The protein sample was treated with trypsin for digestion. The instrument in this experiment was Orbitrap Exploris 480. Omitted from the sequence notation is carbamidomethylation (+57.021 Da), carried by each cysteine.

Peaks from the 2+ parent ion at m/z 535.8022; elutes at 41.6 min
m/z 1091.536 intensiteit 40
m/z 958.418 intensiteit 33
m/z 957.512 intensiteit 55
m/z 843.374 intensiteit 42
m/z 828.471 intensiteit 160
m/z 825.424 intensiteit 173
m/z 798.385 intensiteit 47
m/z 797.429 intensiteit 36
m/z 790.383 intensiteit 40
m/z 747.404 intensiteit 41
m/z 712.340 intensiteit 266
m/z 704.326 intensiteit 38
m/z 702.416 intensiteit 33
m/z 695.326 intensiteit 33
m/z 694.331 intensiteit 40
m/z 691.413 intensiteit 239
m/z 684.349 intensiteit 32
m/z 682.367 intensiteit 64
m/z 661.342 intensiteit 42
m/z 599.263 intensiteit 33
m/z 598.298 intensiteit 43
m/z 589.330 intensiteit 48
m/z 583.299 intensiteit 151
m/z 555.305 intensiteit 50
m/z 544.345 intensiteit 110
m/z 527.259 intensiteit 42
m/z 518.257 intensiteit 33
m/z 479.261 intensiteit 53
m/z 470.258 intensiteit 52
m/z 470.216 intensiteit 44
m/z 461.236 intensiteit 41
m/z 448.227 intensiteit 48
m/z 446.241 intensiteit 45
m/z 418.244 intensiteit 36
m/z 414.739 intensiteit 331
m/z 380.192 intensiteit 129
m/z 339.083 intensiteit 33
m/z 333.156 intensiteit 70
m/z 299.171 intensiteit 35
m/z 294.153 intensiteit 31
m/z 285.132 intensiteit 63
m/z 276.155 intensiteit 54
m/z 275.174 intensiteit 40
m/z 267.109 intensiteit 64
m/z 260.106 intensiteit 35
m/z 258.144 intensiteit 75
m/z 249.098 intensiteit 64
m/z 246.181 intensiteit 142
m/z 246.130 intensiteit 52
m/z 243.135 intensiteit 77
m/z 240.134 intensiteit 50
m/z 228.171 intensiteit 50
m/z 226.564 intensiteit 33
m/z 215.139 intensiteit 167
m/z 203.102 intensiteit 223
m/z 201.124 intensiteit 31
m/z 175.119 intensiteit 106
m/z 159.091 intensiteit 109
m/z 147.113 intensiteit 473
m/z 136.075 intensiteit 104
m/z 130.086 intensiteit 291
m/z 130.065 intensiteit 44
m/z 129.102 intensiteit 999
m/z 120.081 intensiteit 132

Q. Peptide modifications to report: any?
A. None.

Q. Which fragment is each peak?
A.
mz,ion
120.081,imm(F)
129.102,y1-H2O
130.086,y1-NH3
147.113,y1
215.139,a2
228.171,y2-H2O
243.135,b2
246.181,y2
249.098,internal EH-H2O
267.109,internal EH
285.132,internal HF
299.171,internal ANI
333.156,internal FAN
380.192,b3
414.739,y7 2+
446.241,internal FANI
470.216,internal HFAN
470.258,y8-H2O 2+
479.261,y8 2+
527.259,b4
544.345,y5
598.298,b5
684.349,a6
691.413,y6
694.331,b6-H2O
712.340,b6
797.429,a7
825.424,b7
828.471,y7
957.512,y8

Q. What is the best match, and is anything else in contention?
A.
1. IEHFANIVK	99%

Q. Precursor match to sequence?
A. The deviation from the calculated m/z of 535.8033 is -2.0 ppm.

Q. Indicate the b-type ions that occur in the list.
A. b2, b3, b4, b5, b6 and b7.

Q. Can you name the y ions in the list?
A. y1, y2, y5, y6, y7 and y8.

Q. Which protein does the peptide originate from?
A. Isoleucine--tRNA ligase (ileS, Q9XDB4), residues 476 to 484.